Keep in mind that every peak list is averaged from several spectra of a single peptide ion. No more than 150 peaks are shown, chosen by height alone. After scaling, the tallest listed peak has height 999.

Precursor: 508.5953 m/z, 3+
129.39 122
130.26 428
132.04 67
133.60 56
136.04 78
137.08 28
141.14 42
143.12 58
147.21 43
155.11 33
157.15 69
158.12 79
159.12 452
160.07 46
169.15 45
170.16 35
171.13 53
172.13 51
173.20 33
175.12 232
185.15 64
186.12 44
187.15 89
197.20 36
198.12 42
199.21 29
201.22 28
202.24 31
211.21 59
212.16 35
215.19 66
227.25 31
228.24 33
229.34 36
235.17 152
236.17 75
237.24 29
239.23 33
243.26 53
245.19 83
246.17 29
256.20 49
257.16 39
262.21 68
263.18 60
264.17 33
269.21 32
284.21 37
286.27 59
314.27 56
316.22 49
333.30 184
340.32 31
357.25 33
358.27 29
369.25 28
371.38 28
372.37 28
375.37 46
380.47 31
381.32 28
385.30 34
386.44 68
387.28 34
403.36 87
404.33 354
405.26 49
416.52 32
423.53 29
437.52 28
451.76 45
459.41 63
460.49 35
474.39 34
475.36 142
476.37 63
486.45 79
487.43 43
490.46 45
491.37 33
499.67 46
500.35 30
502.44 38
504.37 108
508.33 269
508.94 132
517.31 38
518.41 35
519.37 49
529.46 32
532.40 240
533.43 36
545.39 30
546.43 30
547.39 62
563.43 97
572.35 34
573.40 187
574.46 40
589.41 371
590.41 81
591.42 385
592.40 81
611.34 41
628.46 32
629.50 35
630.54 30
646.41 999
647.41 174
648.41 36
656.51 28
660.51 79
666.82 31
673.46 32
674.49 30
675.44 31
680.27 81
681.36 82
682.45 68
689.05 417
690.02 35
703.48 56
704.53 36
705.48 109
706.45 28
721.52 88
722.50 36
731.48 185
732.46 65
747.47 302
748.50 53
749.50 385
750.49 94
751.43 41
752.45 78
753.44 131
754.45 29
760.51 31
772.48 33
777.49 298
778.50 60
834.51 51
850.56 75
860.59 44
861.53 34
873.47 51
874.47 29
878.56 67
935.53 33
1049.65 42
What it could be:
1) RVFTSWTGGGAAASR	secure, 99%
Formula: C66H102N22O20
Matched intensity: 46%
Cleavages seen: 13 of 14
Peak assignments: y8 at 646.41, imm(W) at 159.12, b5 at 591.42, a6 at 749.50, y7 at 589.41, y4 at 404.33, y9 at 747.47, b6 at 777.49, y6 at 532.40, y1 at 175.12, b5-H2O at 573.40, y3 at 333.30, y8 iso1 at 647.41, y5 at 475.36, b4 at 504.37, a5 at 563.43, b3 at 403.36, y2-NH3 at 245.19, y7 iso1 at 590.41, b5 iso1 at 592.40, y2 at 262.21, b7 at 878.56, b6 iso1 at 778.50, y9 iso1 at 748.50, y4 iso1 at 405.26, b2 at 256.20, a3 at 375.37, b10 at 1049.65, y6 iso1 at 533.43, a2 at 228.24, b8 at 935.53

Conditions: The sample material stems from Zea mays. The method of fragmentation was HCD. MS2 resolution: low (0.5 m/z tolerance).